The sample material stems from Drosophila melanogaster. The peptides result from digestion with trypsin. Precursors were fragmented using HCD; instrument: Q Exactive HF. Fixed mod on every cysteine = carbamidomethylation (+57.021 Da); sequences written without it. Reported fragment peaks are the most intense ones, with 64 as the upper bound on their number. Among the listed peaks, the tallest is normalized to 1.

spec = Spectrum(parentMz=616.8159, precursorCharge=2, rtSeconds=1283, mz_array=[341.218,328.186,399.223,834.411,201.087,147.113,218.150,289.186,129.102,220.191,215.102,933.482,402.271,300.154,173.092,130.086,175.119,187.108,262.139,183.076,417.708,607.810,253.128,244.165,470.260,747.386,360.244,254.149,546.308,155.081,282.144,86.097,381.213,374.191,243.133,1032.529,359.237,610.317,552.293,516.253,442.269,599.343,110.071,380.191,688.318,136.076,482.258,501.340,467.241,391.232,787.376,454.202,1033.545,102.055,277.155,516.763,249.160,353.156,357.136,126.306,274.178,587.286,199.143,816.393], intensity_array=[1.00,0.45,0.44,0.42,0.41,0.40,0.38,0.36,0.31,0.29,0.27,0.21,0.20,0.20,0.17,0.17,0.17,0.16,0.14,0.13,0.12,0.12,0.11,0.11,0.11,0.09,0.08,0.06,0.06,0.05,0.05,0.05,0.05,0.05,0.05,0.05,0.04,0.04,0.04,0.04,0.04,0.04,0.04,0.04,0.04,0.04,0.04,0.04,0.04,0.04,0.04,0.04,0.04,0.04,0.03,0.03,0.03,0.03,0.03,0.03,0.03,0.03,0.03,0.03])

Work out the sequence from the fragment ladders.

For the precursor at m/z 616.8159 in charge state 2+, the neutral mass is 1231.617 Da.

y series, C-terminal end first, starting from the mass of water plus a proton (19.018):
y1 147.113: +128.095 = K
y2 218.150: +71.037 = A
y3 381.213: +163.063 = Y
y4 482.258: +101.045 = T
y5 610.317: +128.059 = Q
y6 747.386: +137.069 = H
y7 834.411: +87.025 = S
y8 933.482: +99.071 = V
The last y ion falls 299.14 short of MH+, which corresponds to a stretch of undetermined residues

The b ions, taken from the N-terminus, build up from a proton (1.007):
b2 201.087: +200.080 = perhaps A + E (order unknown)
b3 300.154: +99.067 = V
b4 399.223: +99.069 = V

From these steps alone: <gap 200.080>VVSHQTYAK.

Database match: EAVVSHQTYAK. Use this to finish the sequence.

- EA: calculated 200.080, observed 200.080
Calculated mass 1231.620 Da; observed 1231.617 Da.

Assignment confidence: secure, 99%
Ions assigned: a1 (102.055); imm. H (110.071); y1-H2O (129.102); y1-NH3 (130.086); imm. Y (136.076); y1 (147.113); a2 (173.092); b2-H2O (183.076); internal VS (187.108); internal VV (199.143); b2 (201.087); y2 (218.150); b3-H2O (282.144); b3 (300.154); internal SHQ (353.156); y6²⁺ (374.191); y3 (381.213); b4 (399.223); y7²⁺ (417.708); internal SHQT (454.202); y8²⁺ (467.241); y4 (482.258); y10²⁺ (552.293); p-H2O²⁺ (607.810); y5 (610.317); y6 (747.386); y7-H2O (816.393); y7 (834.411); y8 (933.482)